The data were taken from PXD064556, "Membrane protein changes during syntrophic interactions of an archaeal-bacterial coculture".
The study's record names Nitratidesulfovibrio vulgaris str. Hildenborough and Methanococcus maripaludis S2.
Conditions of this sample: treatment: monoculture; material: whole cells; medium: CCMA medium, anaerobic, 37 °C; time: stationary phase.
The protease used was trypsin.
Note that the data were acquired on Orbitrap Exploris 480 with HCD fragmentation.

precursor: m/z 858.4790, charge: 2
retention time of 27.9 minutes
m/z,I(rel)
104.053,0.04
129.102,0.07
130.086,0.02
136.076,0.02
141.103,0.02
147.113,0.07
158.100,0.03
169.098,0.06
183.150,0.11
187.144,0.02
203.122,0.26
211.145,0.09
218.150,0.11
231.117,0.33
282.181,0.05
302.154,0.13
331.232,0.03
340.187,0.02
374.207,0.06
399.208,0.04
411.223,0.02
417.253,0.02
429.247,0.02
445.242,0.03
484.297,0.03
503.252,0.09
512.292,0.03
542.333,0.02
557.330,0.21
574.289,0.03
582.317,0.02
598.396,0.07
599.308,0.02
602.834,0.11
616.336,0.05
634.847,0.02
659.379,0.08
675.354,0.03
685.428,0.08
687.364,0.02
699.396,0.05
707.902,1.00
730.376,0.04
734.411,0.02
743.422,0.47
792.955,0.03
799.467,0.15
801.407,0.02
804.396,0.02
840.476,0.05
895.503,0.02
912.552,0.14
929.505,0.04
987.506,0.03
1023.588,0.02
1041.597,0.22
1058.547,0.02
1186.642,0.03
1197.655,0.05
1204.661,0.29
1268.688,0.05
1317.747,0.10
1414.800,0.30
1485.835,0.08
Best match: MVAPLYELNKPEIAK (99%)
Modifications: none
Intensity explained: 90%
Bonds covered: 13 of 14
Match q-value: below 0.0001
From protein: 7-cyano-7-deazaguanine synthase (queC, Q6M0P3)
Location: 161-175
Taxon: Methanococcus maripaludis
Measured neutral mass: 1714.943 Da
Interpreted peaks: 104.05 [imm M] | 129.10 [y1-H2O] | 130.09 [y1-NH3] | 136.08 [imm Y] | 141.10 [internal-AP-CO] | 147.11 [y1] | 169.10 [internal-AP] | 183.15 [internal-PL-CO] | 203.12 [a2] | 211.15 [internal-PL] | 218.15 [y2] | 231.12 [b2] | 282.18 [internal-APL] | 302.15 [b3] | 331.23 [y3] | 340.19 [internal-PEI] | 374.21 [internal-PLY] | 399.21 [b4] | 411.22 [internal-PEIA] | 484.30 [a5] | 503.25 [internal-PLYE] | 512.29 [b5] | 557.33 [y5] | 602.83 [y10++] | 616.34 [internal-PLYEL] | 659.38 [y11++] | 675.35 [b6] | 685.43 [y6] | 699.40 [y12-NH3++] | 707.90 [y12++] | 730.38 [internal-PLYELN] | 734.41 [y13-H2O++] | 743.42 [y13++] | 792.96 [y14++] | 799.47 [y7] | 804.40 [b7] | 912.55 [y8] | 1023.59 [y9-H2O] | 1041.60 [y9] | 1186.64 [y10-H2O] | 1204.66 [y10] | 1317.75 [y11] | 1414.80 [y12] | 1485.84 [y13]